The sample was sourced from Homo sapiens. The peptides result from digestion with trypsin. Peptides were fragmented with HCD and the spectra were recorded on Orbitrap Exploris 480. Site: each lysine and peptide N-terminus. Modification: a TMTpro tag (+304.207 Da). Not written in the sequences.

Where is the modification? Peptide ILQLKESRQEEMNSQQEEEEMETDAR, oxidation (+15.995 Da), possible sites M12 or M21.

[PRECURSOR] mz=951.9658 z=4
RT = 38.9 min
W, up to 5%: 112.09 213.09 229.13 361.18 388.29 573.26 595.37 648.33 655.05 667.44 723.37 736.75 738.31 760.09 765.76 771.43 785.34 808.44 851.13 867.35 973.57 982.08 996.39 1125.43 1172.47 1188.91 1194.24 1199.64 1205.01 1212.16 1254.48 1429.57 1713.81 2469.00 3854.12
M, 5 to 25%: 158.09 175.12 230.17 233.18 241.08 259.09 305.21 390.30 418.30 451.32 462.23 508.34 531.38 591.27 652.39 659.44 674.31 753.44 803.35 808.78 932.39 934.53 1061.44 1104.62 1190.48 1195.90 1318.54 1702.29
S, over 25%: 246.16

For b16^3 at 851.13, y7 at 867.35 and b13^2 at 1104.62, M21 gives a match and placement on M12 gives none. The site is M21: ILQLKESRQEEMNSQQEEEEM(+15.99)ETDAR.

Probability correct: 0.99
Ion assignments: 175.12 y1 +R; 246.16 y2 +A; 361.18 y3 +D; 462.23 y4 +T; 591.27 y5 +E; 738.31 y6 +M(+15.99); 867.35 y7 +E; 996.39 y8 +E; 1125.43 y9 +E; 1254.48 y10 +E; 418.30 b1 +I; 531.38 b2 +L; 659.44 b3 +Q; 667.44 b6^2 +LKE; 982.08 b11^2; 655.05 b11^3; 1104.62 b13^2 +MN; 736.75 b13^3; 765.76 b14^3 +S; 1212.16 b15^2 +Q; 808.44 b15^3; 851.13 b16^3 +Q; 158.09 y1-17; 229.13 y2-17; 573.26 y5-18; 674.31 y6-64; 803.35 y7-64; 932.39 y8-64; 1061.44 y9-64; 1190.48 y10-64; 1318.54 y11-64; 973.57 b11-17^2; 390.30 a1; 241.08 int. EE-18; 259.09 int. EE; 112.09 R-17 immonium; 305.21 intact tag; 808.78 b15^3+i